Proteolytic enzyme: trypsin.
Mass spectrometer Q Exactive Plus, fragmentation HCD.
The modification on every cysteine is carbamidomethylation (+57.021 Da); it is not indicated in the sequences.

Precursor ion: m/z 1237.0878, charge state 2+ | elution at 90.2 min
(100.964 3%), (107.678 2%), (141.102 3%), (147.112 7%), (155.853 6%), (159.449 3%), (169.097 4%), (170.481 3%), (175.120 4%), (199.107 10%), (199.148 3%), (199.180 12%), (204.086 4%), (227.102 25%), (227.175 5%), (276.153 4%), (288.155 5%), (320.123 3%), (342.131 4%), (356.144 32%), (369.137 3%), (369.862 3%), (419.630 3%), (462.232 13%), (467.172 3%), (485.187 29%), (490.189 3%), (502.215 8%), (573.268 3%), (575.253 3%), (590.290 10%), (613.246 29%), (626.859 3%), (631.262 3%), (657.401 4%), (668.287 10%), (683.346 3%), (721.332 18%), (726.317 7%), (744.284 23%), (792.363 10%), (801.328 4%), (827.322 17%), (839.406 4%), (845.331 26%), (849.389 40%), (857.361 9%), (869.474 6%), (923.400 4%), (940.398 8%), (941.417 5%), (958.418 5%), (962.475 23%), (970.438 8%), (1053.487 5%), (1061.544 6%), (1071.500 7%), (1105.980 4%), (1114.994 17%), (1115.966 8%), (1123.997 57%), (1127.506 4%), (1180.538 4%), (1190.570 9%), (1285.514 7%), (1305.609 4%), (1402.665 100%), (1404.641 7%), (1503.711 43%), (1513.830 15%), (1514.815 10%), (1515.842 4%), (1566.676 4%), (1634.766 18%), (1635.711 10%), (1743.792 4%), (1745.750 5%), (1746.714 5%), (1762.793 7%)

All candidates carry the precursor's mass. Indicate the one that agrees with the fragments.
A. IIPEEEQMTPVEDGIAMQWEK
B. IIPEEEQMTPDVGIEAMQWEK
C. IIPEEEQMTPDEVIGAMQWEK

Final answer: C, IIPEEEQMTPDEVIGAMQWEK.

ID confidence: near certain, 99%
Assigned peaks:
y12 1402.67
y19++ 1124.00
y13 1503.71
y7 849.39
int PEE 356.14
int PEEE 485.19
int PEEEQ 613.25
int PE 227.10
int PEEEQM 744.28
y8 962.48
y5 721.33
y14 1634.77
y19-H2O++ 1114.99
y3 462.23
a2 199.18
y4 590.29
int TP 199.11
y6 792.36
y10 1190.57
b8 970.44
y15 1762.79
b9 1071.50
y1 147.11
y9 1061.54
b2 227.18
b9-H2O 1053.49
y20++ 1180.54
b7 839.41
y11 1305.61
y2 276.15
y4-NH3 573.27